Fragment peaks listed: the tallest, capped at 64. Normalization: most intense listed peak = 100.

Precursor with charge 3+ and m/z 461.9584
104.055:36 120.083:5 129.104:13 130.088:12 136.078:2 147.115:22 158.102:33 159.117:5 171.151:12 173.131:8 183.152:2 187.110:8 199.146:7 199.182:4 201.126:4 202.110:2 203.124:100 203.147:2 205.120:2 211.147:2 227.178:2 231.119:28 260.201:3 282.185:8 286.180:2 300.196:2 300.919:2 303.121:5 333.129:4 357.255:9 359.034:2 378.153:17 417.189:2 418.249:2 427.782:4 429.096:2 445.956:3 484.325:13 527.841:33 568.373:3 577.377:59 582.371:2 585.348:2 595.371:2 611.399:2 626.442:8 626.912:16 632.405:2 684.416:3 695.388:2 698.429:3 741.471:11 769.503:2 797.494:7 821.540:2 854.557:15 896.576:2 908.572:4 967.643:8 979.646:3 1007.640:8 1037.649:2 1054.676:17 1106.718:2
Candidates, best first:
#1 MVVSLLDRLPLK 0.99
PTMs: none | Monoisotopic mass: 1382.8319 Da | Bond coverage: 10 of 11 | Stretches of unproven order: R8-L9
Fragment annotation: 147.115 [y1], 260.201 [y2], 357.255 [y3], 626.442 [y5], 741.471 [y6], 854.557 [y7], 427.782 [y7^2], 967.643 [y8], 484.325 [y8^2], 1054.676 [y9], 527.841 [y9^2], 577.377 [y10^2], 626.912 [y11^2], 231.119 [b2], 129.104 [y1-H2O], 130.088 [y1-NH3], 1037.649 [y9-NH3], 568.373 [y10-H2O^2], 203.124 [a2], 171.151 [int(VV-CO)], 173.131 [int(SL-CO)], 183.152 [int(LP-CO)], 187.110 [int(VS)], 199.146 [int(VV)], 199.182 [int(LL-CO)], 201.126 [int(SL)], 211.147 [int(LP)], 227.178 [int(LL)], 282.185 [int(VSL-H2O)], 286.180 [int(VVS)], 300.196 [int(VSL)], 104.055 [imm(M)]

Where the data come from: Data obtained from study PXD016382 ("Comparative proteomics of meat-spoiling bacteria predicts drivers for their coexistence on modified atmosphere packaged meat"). Sample conditions: material: bacterial cells; medium: meat simulation medium; time: exponential growth phase. Proteins were digested with trypsin. Peptides were fragmented with HCD and the spectra were recorded on Q Exactive HF-X.